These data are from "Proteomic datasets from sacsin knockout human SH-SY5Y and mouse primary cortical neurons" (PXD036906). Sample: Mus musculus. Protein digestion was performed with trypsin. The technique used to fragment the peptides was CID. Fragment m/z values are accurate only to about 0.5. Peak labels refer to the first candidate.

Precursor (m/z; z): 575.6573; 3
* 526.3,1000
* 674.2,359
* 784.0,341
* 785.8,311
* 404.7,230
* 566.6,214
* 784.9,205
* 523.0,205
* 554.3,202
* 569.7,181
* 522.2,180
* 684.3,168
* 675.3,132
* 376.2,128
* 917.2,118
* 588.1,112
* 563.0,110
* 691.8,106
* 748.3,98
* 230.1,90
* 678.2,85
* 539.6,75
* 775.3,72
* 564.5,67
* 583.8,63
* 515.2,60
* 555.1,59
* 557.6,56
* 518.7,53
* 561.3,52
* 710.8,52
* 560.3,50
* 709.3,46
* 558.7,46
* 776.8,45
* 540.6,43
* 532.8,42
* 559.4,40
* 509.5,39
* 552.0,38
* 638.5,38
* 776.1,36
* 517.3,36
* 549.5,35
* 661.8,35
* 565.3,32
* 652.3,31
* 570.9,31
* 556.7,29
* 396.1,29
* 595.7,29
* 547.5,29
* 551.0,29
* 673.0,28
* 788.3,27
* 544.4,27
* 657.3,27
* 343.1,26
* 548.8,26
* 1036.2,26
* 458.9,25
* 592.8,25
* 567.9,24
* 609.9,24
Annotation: 376.2 is y1+; 404.7 is y4++; 526.3 is y6++; 583.8 is y7++; 691.8 is y9++; 343.1 is b1+; 559.4 is b3+; 674.2 is b4+; 788.3 is b5+; 917.2 is b6+; 678.2 is y3-NH3+; 588.1 is b8-H2O++; 569.7 is p-H2O+++
Best match: [+229.1629]-LSEDNELYRK[+229.1629] [almost certain]
Monoisotopic mass: 1723.9510 Da
Backbone bonds with an ion: 6 of 9
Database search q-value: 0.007
Taxon: Mus musculus
Order not fixed by the main ion series: S2-E3, L7-R9